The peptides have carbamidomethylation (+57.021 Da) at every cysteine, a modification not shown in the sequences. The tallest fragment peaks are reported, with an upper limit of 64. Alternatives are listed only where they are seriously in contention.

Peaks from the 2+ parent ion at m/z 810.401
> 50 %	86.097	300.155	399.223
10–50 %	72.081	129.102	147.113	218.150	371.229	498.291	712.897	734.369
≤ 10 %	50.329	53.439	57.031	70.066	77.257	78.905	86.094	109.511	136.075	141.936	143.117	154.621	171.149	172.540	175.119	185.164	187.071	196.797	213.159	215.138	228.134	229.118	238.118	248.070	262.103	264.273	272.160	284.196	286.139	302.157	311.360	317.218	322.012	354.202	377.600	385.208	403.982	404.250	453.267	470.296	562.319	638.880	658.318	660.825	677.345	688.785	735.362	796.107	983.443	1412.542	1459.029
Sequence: ADIVVCDLGDSASVAK (confident)
Molecular formula: C67H114N18O26S | Calculated mass: 1618.7872 Da | Matched intensity: 74% | Cleavages seen: 12 of 15 | Source protein: 2-deoxy-D-gluconate 3-dehydrogenase (CNAG_00126, J9VD96) | Protein's organism: Cryptococcus neoformans | Residues whose order the peaks leave open: A1-D2, D7-L8, S11-A12
Fragment annotation:
ion	m/z
immonium V	72.081
immonium L/I	86.097
y1-H2O	129.102
y1	147.113
internal-IV-CO	185.164
b2	187.071
internal-IV	213.159
y2	218.150
internal-DI	229.118
a3	272.160
internal-DLG	286.139
b3	300.155
y3	317.218
a4	371.229
b4	399.223
y4	404.250
a5	470.296
b5	498.291
y6	562.319
b6	658.318
y13^2	660.825
y7	677.345
y8	734.369

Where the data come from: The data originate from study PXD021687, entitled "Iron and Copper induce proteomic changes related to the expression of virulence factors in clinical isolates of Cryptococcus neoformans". Sample species: Cryptococcus neoformans VNI. Recorded for this sample: strain: clinical isolate 2807 (VNI); material: cytoplasmic protein extract of yeast cells; medium: minimal medium. enzyme=trypsin. Measured on Q Exactive HF.